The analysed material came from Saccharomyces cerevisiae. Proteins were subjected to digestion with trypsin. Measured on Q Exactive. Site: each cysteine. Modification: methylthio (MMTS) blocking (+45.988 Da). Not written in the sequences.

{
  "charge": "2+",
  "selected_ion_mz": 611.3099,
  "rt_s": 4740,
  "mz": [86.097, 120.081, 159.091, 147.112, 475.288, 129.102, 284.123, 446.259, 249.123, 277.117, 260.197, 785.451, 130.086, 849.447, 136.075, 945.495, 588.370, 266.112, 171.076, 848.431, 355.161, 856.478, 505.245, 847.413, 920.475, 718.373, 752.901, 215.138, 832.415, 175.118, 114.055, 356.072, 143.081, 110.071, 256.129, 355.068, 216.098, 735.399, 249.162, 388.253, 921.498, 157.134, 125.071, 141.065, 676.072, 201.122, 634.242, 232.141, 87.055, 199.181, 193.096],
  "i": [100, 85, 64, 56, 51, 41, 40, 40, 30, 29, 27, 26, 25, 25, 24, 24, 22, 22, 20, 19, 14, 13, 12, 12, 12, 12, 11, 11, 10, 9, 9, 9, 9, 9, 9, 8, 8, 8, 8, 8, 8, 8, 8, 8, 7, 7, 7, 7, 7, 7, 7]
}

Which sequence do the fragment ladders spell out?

The precursor, m/z 611.3099 with charge state 2+, has neutral mass 1220.605 Da.

Beginning at water plus a proton (19.018), read the y ions from the C-terminus:
y1 147.112: +128.094 = K
y2 260.197: +113.085 = L/I
y3 388.253: +128.056 = Q
y4 475.288: +87.035 = S
y5 588.370: +113.082 = L/I
y6 735.399: +147.029 = M(+15.99)
y7 849.447: +114.048 = N
y8 920.475: +71.028 = A
MH+ - last y ion: 301.14 = an unassigned stretch

The b series goes from the N-terminus, and its starting value is a proton (1.007):
b1 114.055: +113.048 = A with the terminal +42.01
b? 634.242: +520.187 = an unassigned stretch

Across the two ladders, b 114.055 to the complement of y 920.475: 188.09 = a gap that could be S + T

Together the steps give (+42.01)-A(188.09 Da)ANM(+15.99)LSQLK, with each open stretch written as its mass. I and L are not distinguished.

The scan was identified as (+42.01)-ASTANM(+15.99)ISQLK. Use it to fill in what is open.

ST weighs 188.080, for the gap of 188.09.
Whole peptide: calculated 1220.607 Da, measured 1220.605.

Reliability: near certain, 99%
Annotated peaks: 86.097 Imm-L/I; 147.112 y1; 475.288 y4; 129.102 y1-H2O; 284.123 b3-H2O; 260.197 y2; 785.451 y7-CH4SO; 130.086 y1-NH3; 849.447 y7; 588.370 y5; 355.161 b4-H2O; 920.475 y8; 718.373 y6-NH3; 832.415 y7-NH3; 114.055 b1; 216.098 internal-SQ; 735.399 y6; 388.253 y3; 201.122 internal-IS; 634.242 b6; 87.055 Imm-N